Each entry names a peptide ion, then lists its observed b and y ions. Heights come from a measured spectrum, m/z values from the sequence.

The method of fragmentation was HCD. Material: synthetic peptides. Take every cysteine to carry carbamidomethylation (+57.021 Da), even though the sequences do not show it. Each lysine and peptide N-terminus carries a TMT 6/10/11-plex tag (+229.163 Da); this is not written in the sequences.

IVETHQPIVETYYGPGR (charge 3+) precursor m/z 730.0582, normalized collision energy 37
175.119	120	y1
329.193	50	y3
343.254	250	b1
386.215	140	y4
405.240	290	b5(2+)
442.323	200	b2
469.269	500	b6(2+)
517.795	60	b7(2+)
549.278	130	y5
571.365	629	b3
574.337	60	b8(2+)
623.871	10	b9(2+)
672.413	999	b4
688.393	20	b10(2+)
712.341	120	y6
809.472	320	b5
813.389	320	y7
923.460	10	y16(2+)
937.530	120	b6
942.432	300	y8
1041.500	420	y9
1154.584	140	y10
1251.637	789	y11
1379.695	20	y12

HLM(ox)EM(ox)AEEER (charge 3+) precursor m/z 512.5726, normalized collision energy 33
175.119	220	y1
184.118	50	b1(2+)
240.660	220	b2(2+)
304.162	420	y2
314.178	799	b3(2+)
317.146	20	y5(2+)
367.229	809	b1
378.699	999	b4(2+)
390.663	80	y6(2+)
433.204	340	y3
452.217	589	b5(2+)
455.185	40	y7(2+)
480.313	639	b2
487.735	130	b6(2+)
528.702	60	y8(2+)
552.257	60	b7(2+)
562.247	490	y4
616.778	30	b8(2+)
627.349	140	b3
633.284	979	y5
756.391	90	b4
780.319	200	y6
903.427	20	b5
909.362	180	y7

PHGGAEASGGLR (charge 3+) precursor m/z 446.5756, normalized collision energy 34
175.119	150	y1
232.645	390	b2(2+)
245.143	50	y5(2+)
261.155	360	b3(2+)
280.661	10	y6(2+)
288.203	20	y2
289.666	999	b4(2+)
325.185	589	b5(2+)
327.223	30	b1
345.224	80	y3
380.701	30	y8(2+)
389.706	609	b6(2+)
402.246	320	y4
425.224	200	b7(2+)
464.282	210	b2
468.740	20	b8(2+)
489.278	629	y5
497.251	30	b9(2+)
506.252	20	y11(2+)
521.303	70	b3
525.762	40	b10(2+)
560.315	569	y6
578.325	150	b4
649.362	160	b5
689.358	240	y7
760.395	70	y8
778.405	70	b6
817.416	80	y9
849.442	20	b7
874.438	100	y10

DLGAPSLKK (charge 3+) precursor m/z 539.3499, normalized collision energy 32
345.197	579	b1
367.270	110	y2(2+)
376.276	310	y1
423.812	110	y3(2+)
458.281	210	b2
467.328	40	y4(2+)
515.303	200	b3
515.855	959	y5(2+)
551.373	190	y6(2+)
579.884	589	y7(2+)
586.340	549	b4
620.887	350	b8(2+)
636.426	999	y8(2+)
733.534	90	y2
770.425	100	b6
883.509	60	b7
933.650	40	y4
1030.703	200	y5

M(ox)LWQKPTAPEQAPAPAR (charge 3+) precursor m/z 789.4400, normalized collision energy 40
175.119	390	y1
246.156	20	y2
256.153	10	y5(2+)
343.209	160	y3
377.206	130	b1
414.246	30	y4
468.749	10	y9(2+)
490.290	70	b2
511.299	330	y5
581.346	50	b5(2+)
582.336	190	y6
676.369	40	b3
680.397	40	b7(2+)
710.394	300	y7
715.915	40	b8(2+)
781.946	100	y13(2+)
804.428	30	b4
828.963	20	b10(2+)
839.437	60	y8
845.976	50	y14(2+)
928.511	10	b12(2+)
936.490	619	y9
939.015	80	y15(2+)
995.557	60	y16(2+)
1007.527	250	y10
1108.575	100	y11
1205.627	999	y12
1359.786	20	b7
1562.885	40	y13

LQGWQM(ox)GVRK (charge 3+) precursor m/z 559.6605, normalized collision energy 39
266.692	66	y2(2+)
316.226	132	y3(2+)
343.254	988	b1
344.737	790	y4(2+)
376.276	999	y1
418.255	33	y5(2+)
471.313	615	b2
482.284	22	y6(2+)
528.334	988	b3
575.324	22	y7(2+)
603.834	66	y8(2+)
651.353	44	b9(2+)
667.864	143	y9(2+)
688.467	44	y4
714.414	560	b4
842.472	252	b5

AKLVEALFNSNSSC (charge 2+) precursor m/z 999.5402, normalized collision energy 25
179.048	70	y1
266.081	90	y2
353.113	90	y3
467.155	70	y4
554.188	180	y5
592.394	190	b7(2+)
658.465	50	b2
665.929	260	b8(2+)
668.230	200	y6
722.950	350	b9(2+)
766.466	380	b10(2+)
771.549	80	b3
815.299	240	y7
823.488	639	b11(2+)
849.440	80	y13(2+)
867.004	999	b12(2+)
870.618	220	b4
910.520	859	b13(2+)
928.383	100	y8
1070.697	230	b6
1183.781	460	b7
1330.850	410	b8
1444.893	170	b9
1531.925	70	b10
1645.968	40	b11

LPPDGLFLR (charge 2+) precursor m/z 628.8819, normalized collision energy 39
175.119	300	y1
288.203	40	y2
343.254	999	b1
409.232	90	y7(2+)
435.271	30	y3
440.307	50	b2
457.758	240	y8(2+)
548.355	10	y4
605.377	949	y5
652.387	180	b4
709.408	120	b5
720.404	160	y6
817.457	190	y7
822.492	140	b6
914.509	899	y8
969.561	60	b7
1082.645	30	b8

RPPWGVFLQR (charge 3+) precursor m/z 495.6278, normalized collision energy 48
175.119	999	y1
193.639	60	b1(2+)
290.692	50	b3(2+)
303.178	190	y2
383.732	40	b4(2+)
386.271	150	b1
412.242	659	b5(2+)
416.262	230	y3
461.777	440	b6(2+)
501.780	30	y8(2+)
535.311	180	b7(2+)
550.306	50	y9(2+)
563.330	420	y4
591.853	30	b8(2+)
662.398	110	y5
719.420	410	y6
823.478	120	b5
905.499	160	y7
922.546	70	b6
1002.552	70	y8
1069.615	20	b7
1099.605	80	y9

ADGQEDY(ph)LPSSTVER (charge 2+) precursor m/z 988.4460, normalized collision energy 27
175.119	320	y1
301.207	190	b1
304.162	90	y2
403.230	60	y3
416.234	999	b2
473.256	60	b3
504.278	50	y4
591.310	110	y5
601.314	110	b4
678.342	20	y6
730.357	100	b5
775.394	240	y7
845.384	310	b6
888.479	60	y8
1088.413	60	b7
1131.508	180	y9
1201.498	170	b8
1246.535	50	y10
1375.578	20	y11
1385.582	20	b10
1560.658	190	y13
1675.685	30	y14
1801.773	30	b14

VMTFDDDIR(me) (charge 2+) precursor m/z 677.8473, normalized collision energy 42
189.135	460	y1
302.219	999	y2
329.239	250	b1
417.246	120	y3
460.279	130	b2
532.273	70	y4
561.327	110	b3
708.395	20	b4
823.422	50	b5
938.449	80	b6
1026.456	20	y8
1053.476	90	b7

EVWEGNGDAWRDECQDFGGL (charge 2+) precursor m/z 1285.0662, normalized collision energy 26
359.213	170	b1
458.281	240	b2
636.299	20	y6
644.361	120	b3
765.370	40	b11(2+)
773.403	270	b4
796.329	50	y7
822.884	100	b12(2+)
887.405	60	b13(2+)
925.372	50	y8
944.468	60	b6
967.420	30	b14(2+)
1031.450	80	b15(2+)
1088.963	999	b16(2+)
1116.516	340	b8
1162.497	180	b17(2+)
1191.008	130	b18(2+)
1196.500	50	y10
1219.519	90	b19(2+)
1453.616	200	y12

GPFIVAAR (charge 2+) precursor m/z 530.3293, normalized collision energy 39
175.119	999	y1
246.156	70	y2
287.192	310	b1
317.193	90	y3
384.244	20	b2
387.237	40	y7(2+)
416.262	60	y4
529.346	50	y5
531.313	300	b3
644.397	440	b4
676.414	20	y6
743.465	180	b5
773.467	100	y7
814.502	140	b6
885.540	70	b7